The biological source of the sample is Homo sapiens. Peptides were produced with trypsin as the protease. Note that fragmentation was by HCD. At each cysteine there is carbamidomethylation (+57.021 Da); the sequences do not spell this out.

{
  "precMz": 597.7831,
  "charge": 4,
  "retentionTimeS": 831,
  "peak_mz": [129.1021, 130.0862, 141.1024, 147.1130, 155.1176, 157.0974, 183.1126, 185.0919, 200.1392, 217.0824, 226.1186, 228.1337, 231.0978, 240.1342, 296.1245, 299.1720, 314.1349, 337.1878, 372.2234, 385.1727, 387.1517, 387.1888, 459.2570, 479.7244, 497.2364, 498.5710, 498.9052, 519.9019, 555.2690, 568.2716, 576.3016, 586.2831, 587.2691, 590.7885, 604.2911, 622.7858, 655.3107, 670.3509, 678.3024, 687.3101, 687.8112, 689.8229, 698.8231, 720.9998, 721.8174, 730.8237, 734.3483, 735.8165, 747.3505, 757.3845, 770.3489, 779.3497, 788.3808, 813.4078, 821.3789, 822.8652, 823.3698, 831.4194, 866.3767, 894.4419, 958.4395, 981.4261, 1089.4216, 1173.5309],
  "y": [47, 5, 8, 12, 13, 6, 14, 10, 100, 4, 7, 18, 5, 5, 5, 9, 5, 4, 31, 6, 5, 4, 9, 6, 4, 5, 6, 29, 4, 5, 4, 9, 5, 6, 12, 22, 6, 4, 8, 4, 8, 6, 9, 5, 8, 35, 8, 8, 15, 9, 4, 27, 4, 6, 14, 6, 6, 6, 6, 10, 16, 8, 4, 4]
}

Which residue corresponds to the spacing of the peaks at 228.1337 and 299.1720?
The gap is 71.0383, which matches alanine (A), residue mass 71.0371.

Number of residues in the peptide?
It has 22 residues.

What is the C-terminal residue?
Lysine, K.

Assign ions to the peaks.
200.1392 is a2 | 129.1021 is y1-H2O | 730.8237 is y13²⁺ | 372.2234 is y3 | 519.9019 is y14³⁺ | 779.3497 is y14²⁺ | 622.7858 is y11²⁺ | 228.1337 is b2 | 958.4395 is y8 | 747.3505 is y14-CH4SO²⁺ | 821.3789 is y7 | 147.1130 is y1 | 894.4419 is y8-CH4SO | 185.0919 is SP internal | 698.8231 is y13-CH4SO²⁺ | 757.3845 is y7-CH4SO | 299.1720 is b3 | 459.2570 is y4 | 981.4261 is y18²⁺ | 678.3024 is y12-H2O²⁺ | 734.3483 is y6 | 721.8174 is y13-H2O²⁺ | 226.1186 is PQ internal | 823.3698 is y15²⁺ M+1 | 385.1727 is PSEA internal | 813.4078 is b8-H2O | 479.7244 is y8²⁺ | 590.7885 is y11-CH4SO²⁺ | 831.4194 is b8 | 655.3107 is y12-CH4SO²⁺ | 822.8652 is y15²⁺ | 157.0974 is SP-CO internal | 866.3767 is y16²⁺ | 587.2691 is y10²⁺ | 720.9998 is y20³⁺ | 130.0862 is y1-NH3 | 296.1245 is PSE-H2O internal | 231.0978 is TE internal | 314.1349 is PSE internal | 687.3101 is y12²⁺ | 770.3489 is y14-H2O²⁺ | 670.3509 is y6-CH4SO | 217.0824 is ES internal | 555.2690 is y10-CH4SO²⁺ | 1173.5309 is y10

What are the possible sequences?
1. NIAKTESSPSEASQHSM(+15.99)QSPQK	99%

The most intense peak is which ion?
mz=200.1392; ion=a2; description=the first 2 residues (NI), charge 1+, minus CO